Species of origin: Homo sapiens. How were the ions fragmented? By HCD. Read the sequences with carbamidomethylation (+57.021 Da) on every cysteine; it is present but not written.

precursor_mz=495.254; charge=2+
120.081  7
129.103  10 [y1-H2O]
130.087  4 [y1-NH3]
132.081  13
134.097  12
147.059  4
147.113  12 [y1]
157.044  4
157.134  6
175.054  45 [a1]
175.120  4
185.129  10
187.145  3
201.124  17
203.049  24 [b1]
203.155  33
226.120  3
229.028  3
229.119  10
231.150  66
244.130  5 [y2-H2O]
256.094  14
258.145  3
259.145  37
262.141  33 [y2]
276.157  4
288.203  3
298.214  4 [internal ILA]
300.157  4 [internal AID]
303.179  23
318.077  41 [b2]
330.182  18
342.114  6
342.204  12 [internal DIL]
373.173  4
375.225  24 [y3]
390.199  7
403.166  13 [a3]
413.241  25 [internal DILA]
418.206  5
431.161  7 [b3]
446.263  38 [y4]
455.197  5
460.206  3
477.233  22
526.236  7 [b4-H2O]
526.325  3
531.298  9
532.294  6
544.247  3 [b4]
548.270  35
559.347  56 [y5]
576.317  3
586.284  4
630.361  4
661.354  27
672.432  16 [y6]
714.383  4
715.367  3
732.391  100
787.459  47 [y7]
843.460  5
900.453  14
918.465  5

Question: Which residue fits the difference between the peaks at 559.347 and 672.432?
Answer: Delta = 113.085; match: leucine or isoleucine (L/I) (residue mass 113.084).

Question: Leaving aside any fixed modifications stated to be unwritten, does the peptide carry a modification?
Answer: Yes, this peptide carries acetylation on the N-terminus.

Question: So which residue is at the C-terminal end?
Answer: That is lysine (K).

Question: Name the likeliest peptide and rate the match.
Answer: (+42.01)-CDILAIDK
How sure: 0.99

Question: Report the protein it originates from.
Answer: DNA fragmentation factor subunit alpha (DFFA, O00273), residues 47 to 54.

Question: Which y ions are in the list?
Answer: y1, y2, y3, y4, y5, y6 and y7.